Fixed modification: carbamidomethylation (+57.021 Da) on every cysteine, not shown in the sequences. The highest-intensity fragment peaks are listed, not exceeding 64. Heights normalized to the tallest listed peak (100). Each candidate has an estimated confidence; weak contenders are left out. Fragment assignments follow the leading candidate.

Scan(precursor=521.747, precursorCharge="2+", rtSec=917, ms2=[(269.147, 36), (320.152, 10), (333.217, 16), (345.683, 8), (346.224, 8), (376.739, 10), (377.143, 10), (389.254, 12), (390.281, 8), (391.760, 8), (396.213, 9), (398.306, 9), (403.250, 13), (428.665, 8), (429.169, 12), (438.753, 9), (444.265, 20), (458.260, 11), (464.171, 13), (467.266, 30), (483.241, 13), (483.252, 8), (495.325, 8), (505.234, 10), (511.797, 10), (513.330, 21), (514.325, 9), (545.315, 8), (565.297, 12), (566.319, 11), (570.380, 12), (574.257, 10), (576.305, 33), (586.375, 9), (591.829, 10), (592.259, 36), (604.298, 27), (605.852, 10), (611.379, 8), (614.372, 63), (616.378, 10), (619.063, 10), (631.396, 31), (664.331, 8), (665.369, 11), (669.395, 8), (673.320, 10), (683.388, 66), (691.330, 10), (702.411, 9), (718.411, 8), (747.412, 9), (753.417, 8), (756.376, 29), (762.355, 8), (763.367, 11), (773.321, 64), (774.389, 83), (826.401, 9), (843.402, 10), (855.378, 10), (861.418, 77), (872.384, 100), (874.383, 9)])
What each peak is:
y6	773.321
y7	872.384
b6	614.372
b7	774.389
b8	861.418
y7-NH3	855.378
b7-H2O	756.376
b8-H2O	843.402
Possible identities:
* GLVKDTCSY (prob. 99%)
Modified residues: only the fixed ones; Molecular formula: C44H71N11O16S; Calculated monoisotopic mass: 1041.4801 Da; Share of listed intensity explained: 37%; Backbone bonds with an ion: 5 of 8; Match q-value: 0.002

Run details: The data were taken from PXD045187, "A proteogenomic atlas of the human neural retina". Species: Homo sapiens. Experimental condition: material: neural retina; clinical group: healthy (no visual impairment). Protein digestion was performed with chymotrypsin. Acquisition was done on timsTOF Pro 2.